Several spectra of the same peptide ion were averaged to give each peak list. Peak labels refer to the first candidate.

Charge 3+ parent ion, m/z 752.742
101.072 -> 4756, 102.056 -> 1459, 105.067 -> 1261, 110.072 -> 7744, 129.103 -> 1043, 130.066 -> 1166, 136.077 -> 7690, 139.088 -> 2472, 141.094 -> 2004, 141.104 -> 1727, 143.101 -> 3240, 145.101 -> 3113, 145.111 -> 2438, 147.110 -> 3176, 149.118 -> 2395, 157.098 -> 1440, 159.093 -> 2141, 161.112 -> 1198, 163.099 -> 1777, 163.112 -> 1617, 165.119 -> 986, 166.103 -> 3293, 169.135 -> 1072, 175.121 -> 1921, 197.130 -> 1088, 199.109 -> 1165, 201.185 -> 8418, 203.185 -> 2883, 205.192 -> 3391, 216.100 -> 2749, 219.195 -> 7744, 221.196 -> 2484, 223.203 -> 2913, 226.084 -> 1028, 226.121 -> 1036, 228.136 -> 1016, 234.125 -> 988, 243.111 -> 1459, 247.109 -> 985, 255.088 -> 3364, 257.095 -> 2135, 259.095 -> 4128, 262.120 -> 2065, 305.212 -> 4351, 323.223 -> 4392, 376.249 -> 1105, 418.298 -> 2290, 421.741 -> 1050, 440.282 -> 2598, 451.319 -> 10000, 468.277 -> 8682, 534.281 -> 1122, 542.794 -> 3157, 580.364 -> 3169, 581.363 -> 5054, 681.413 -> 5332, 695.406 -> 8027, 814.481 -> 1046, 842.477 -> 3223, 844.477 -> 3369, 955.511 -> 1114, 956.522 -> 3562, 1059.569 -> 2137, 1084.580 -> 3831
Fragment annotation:
ion	m/z
imm Q	101.07
imm E	102.06
imm Y	136.08
tag ion	305.21
a1	440.28
y1	451.32
b1	468.28
y2	580.36
b2	581.36
y3	681.41
b3	695.41
a4	814.48
b4	842.48
y4	844.48
y5-NH3	955.51
b5	956.52
y6	1059.57
b6	1084.58
Peptide call: (+304.21)-YLNFNQLSQYTEK(+304.21)
How sure: near certain
Also possible: nothing close
Modifications: an iTRAQ 8-plex tag on the N-terminus and an iTRAQ 8-plex tag on K13
Explained intensity: 42%
Bond coverage: 11 of 12
Protein's organism: Escherichia coli

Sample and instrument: Sample: Escherichia coli. Frag. method: HCD.